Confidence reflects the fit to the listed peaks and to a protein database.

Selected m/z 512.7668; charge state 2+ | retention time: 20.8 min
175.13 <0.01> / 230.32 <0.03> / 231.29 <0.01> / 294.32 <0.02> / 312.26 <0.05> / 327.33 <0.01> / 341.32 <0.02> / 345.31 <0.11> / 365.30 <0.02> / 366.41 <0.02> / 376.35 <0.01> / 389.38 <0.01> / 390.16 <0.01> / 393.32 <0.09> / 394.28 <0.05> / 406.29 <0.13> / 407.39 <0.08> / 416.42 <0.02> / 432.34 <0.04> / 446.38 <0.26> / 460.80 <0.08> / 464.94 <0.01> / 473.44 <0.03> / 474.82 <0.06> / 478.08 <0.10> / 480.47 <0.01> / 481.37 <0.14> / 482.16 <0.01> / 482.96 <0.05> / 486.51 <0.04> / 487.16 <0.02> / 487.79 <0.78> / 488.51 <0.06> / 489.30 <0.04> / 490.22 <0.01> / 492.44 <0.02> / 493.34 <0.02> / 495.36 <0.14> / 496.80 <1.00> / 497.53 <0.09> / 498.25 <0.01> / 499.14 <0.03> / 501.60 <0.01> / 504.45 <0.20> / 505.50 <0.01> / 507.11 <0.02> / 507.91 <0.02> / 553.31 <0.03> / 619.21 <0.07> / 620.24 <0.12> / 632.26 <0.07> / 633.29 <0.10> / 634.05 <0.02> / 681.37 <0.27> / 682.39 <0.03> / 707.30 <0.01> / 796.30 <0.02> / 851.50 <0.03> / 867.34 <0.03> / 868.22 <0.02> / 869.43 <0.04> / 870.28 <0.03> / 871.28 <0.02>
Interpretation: [TMT6plex]-YPESGSR
Match confidence: likely, 70%
Peak identities:
406.29,y(4)+
632.26,y(6)+
393.32,b(1)+
619.21,b(3)+
365.30,a(1)+

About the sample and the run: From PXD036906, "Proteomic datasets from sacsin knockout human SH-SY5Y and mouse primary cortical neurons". Sample from Mus musculus. enzyme=trypsin. Precursor fragmentation: CID. Fragment tolerance: 0.5 m/z.